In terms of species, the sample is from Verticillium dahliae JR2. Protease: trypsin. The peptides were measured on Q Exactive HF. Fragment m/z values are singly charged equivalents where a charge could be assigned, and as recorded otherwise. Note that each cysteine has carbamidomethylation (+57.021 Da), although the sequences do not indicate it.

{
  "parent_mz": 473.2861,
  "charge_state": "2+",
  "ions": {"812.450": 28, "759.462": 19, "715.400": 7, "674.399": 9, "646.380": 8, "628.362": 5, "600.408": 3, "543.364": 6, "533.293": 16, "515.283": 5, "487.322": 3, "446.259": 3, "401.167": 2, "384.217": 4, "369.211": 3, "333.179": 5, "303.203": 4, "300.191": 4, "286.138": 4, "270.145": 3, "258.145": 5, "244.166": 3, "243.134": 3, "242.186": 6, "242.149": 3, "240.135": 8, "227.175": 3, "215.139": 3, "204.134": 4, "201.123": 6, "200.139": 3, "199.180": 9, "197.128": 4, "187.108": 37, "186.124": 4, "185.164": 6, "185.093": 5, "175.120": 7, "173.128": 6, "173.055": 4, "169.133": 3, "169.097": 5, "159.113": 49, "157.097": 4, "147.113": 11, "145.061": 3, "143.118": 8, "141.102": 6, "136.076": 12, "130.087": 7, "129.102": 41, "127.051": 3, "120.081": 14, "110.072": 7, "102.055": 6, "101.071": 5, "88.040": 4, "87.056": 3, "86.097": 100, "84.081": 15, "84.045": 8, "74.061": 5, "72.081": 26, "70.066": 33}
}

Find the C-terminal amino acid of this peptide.
K = lysine.

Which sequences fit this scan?
  SVLISLGEK, almost certain

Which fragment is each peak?
72.08 (imm V); 84.05 (imm E-H2O); 84.08 (imm K-NH3); 86.10 (imm L/I); 102.06 (imm E); 129.10 (y1-H2O+); 130.09 (y1-NH3+); 147.11 (y1+); 159.11 (a2+); 169.10 (b2-H2O+); 173.13 (internal IS-CO); 187.11 (b2+); 199.18 (internal LI-CO); 201.12 (internal IS); 227.18 (internal LI); 258.15 (y2-H2O+); 300.19 (b3+); 333.18 (y3+); 446.26 (y4+); 515.28 (y5-H2O+); 533.29 (y5+); 628.36 (y6-H2O+); 646.38 (y6+); 759.46 (y7+)

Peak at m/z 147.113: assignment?
The peak at m/z 147.113 is y1+: the last residue (K), charge 1+.

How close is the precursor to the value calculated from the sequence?
The error is +3.6 ppm relative to the theoretical m/z of 473.2844.

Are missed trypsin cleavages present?
No missed cleavages.

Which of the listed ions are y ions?
y1, y3, y4, y5, y6 and y7.